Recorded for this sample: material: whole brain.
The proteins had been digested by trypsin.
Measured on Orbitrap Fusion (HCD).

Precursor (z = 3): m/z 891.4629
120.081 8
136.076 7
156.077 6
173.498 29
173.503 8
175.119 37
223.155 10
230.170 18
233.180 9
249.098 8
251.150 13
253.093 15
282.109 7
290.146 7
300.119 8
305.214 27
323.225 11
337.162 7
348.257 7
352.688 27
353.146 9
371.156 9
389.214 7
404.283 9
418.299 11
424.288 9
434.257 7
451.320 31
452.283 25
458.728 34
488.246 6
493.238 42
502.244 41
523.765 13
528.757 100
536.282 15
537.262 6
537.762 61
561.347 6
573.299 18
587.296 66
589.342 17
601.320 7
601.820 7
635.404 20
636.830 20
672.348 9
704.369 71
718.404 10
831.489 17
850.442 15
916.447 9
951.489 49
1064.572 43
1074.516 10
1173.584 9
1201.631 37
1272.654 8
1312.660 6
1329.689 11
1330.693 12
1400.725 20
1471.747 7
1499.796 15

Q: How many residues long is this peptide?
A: It has 21 residues.

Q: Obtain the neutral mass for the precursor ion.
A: 2671.367 Da, where the mass equals 3 times (m/z − 1.00728).

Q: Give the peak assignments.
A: y1+ = 175.119, y2+ = 290.146, y3+ = 389.214, y4+ = 536.282, y7+ = 850.442, y8+ = 951.489, y9+ = 1064.572, y10+ = 1201.631, y10++ = 601.320, y11+ = 1329.689, y12+ = 1400.725, y13+ = 1499.796, b1+ = 452.283, b2+ = 589.342, b3+ = 704.369, b3++ = 352.688, b5+ = 916.447, b5++ = 458.728, b6++ = 502.244, b7+ = 1074.516, b7++ = 537.762, b8+ = 1173.584, b8++ = 587.296, b9+ = 1272.654, b9++ = 636.830, b10++ = 672.348, b11+ = 1471.747, y11-NH3+ = 1312.660, b6-H2O++ = 493.238, b7-H2O++ = 528.757, a1+ = 424.288, a2+ = 561.347, int HL-CO = 223.155, int HL = 251.150, int HD = 253.093, int PDS-H2O = 282.109, int PDS = 300.119, int AQH = 337.162, int PDSA = 371.156, imm(F) = 120.081, tag ion = 305.214, y10++ isotope = 601.820, y11+ isotope = 1330.693

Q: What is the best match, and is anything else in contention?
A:
1) [+304.2071]-FHDPDSAVVAQHLTNTVFVDR (firm, 99%)

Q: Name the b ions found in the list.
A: b1, b2, b3, b5, b6, b7, b8, b9, b10 and b11.